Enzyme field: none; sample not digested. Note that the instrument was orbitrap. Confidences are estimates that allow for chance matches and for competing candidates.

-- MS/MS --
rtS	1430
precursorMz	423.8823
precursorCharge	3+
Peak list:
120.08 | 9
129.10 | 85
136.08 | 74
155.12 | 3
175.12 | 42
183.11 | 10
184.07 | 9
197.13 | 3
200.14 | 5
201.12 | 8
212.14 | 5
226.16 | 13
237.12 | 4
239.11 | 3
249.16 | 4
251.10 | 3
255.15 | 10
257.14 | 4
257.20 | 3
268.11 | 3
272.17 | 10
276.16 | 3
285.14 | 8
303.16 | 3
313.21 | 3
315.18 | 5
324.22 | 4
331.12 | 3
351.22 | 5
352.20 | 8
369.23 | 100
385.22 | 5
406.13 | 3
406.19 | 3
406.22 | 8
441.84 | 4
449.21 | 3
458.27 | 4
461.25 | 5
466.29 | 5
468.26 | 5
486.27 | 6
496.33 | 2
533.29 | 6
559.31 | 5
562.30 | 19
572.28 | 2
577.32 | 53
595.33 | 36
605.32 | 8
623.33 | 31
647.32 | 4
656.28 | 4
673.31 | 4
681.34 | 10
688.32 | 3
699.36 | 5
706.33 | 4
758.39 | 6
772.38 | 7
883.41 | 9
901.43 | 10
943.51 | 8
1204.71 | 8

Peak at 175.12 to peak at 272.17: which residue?
The gap comes to 97.05. The residue that fits is proline (P), residue mass 97.05.

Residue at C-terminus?
Arginine, i.e. R.

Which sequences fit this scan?
EVRTHYDPPR, confident, 99%

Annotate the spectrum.
mz,ion
175.12,y1
272.17,y2
369.23,y3
647.32,y5
385.22,b3
486.27,b4
623.33,b5
901.43,b7
255.15,y2-NH3
351.22,y3-H2O
352.20,y3-NH3
468.26,b4-H2O
605.32,b5-H2O
303.16,b5-H2O^2
883.41,b7-H2O
201.12,a2
458.27,a4
595.33,a5
239.11,int. TH
136.08,immonium Y

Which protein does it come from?
Heterogeneous nuclear ribonucleoprotein H (HNRNPH1, P31943), residues 190 to 199 (shared; other genes: 1).

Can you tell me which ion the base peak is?
The peak at m/z 369.23 comes from y3, that is, the last 3 residues (PPR), charge 1+.

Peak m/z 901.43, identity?
m/z 901.43 is assigned as b7, that is, the first 7 residues (EVRTHYD), charge 1+.